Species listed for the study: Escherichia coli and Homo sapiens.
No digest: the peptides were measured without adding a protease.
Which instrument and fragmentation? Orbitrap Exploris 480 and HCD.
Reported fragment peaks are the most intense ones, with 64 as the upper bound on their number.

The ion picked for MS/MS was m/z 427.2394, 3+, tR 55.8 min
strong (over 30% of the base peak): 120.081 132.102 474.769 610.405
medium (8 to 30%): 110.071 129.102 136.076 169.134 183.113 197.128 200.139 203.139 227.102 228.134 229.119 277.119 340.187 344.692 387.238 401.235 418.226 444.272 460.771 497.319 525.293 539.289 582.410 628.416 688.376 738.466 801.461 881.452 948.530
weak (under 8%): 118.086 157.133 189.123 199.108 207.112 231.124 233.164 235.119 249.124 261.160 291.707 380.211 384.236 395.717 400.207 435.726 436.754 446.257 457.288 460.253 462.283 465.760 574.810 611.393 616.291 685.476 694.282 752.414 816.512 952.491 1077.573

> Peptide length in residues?
It contains 11 residues.

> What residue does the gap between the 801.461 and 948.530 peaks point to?
Difference 147.069, in line with phenylalanine (F) (residue mass 147.068).

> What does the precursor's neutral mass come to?
The expression (m/z − 1.00728) × 3 evaluates to 1278.696 Da.

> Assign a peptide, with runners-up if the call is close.
PVKHPELFEAL
Certainty: 0.99

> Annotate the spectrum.
132.102 (y1), 203.139 (y2), 197.128 (b2), 462.283 (b4), 688.376 (b6), 344.692 (b6^2), 801.461 (b7), 401.235 (b7^2), 948.530 (b8), 474.769 (b8^2), 1077.573 (b9), 539.289 (b9^2), 574.810 (b10^2), 444.272 (b4-H2O), 465.760 (b8-H2O^2), 169.134 (a2), 199.108 (internal PE-CO), 227.102 (internal PE), 233.164 (internal LF-CO), 235.119 (internal HP), 249.124 (internal FE-CO), 261.160 (internal LF), 277.119 (internal FE), 340.187 (internal PEL), 110.071 (imm(H)), 120.081 (imm(F))

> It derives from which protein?
26S proteasome regulatory subunit 8 (PSMC5, P62195, Homo sapiens), residues 168 to 178.